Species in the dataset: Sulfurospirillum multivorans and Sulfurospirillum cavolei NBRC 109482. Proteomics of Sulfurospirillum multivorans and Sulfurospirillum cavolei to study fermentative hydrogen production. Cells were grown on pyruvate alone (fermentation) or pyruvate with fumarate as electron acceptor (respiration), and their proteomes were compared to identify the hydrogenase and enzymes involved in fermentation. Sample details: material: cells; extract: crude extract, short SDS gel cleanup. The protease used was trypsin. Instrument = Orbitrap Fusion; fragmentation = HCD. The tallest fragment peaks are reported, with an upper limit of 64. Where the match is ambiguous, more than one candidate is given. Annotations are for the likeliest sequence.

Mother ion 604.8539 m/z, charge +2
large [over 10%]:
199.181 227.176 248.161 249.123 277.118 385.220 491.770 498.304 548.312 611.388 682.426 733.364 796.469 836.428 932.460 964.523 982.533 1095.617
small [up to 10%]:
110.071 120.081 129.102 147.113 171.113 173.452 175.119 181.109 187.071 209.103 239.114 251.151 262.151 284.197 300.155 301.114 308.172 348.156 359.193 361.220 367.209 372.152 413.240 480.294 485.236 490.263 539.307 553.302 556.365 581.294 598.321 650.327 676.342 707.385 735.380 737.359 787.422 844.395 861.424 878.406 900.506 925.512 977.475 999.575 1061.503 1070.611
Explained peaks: 147.113 = y(1), 248.161 = y(2), 385.220 = y(3), 498.304 = y(4), 611.388 = y(5), 682.426 = y(6), 796.469 = y(7), 925.512 = y(8), 982.533 = y(9), 491.770 = y(9) 2+, 1095.617 = y(10), 548.312 = y(10) 2+, 227.176 = b(2), 284.197 = b(3), 413.240 = b(4), 598.321 = b(6), 129.102 = y(1)-H2O, 367.209 = y(3)-H2O, 480.294 = y(4)-H2O, 964.523 = y(9)-H2O, 539.307 = y(10)-H2O 2+, 581.294 = b(6)-NH3, 199.181 = a(2), 171.113 = int(LG), 187.071 = int(GE), 239.114 = int(HT), 251.151 = int(LH), 300.155 = int(LGE), 301.114 = int(GEN), 372.152 = int(GENA), 110.071 = Imm-H
Interpretation: LLGENALLHTK, firm
PTMs: none
Molecular formula: C54H93N15O16
Error: +0.6 ppm
Share of listed intensity explained: 65%
Backbone bonds with an ion: 10 of 10
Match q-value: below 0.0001
Protein match: dTDP-4-dehydrorhamnose reductase (rfbD, A0AA86AMY1)
Taxon: Sulfurospirillum multivorans
Measured neutral mass: 1207.693 Da
Order not fixed by the main ion series: none
Probable co-eluting peptide: FEAQGWEVSR [z=2] - 175.119 = y(1), 262.151 = y(2), 277.118 = b(2), 348.156 = b(3), 361.220 = y(3), 490.263 = y(4), 676.342 = y(5), 733.364 = y(6), 861.424 = y(7), 932.460 = y(8), 1061.503 = y(9)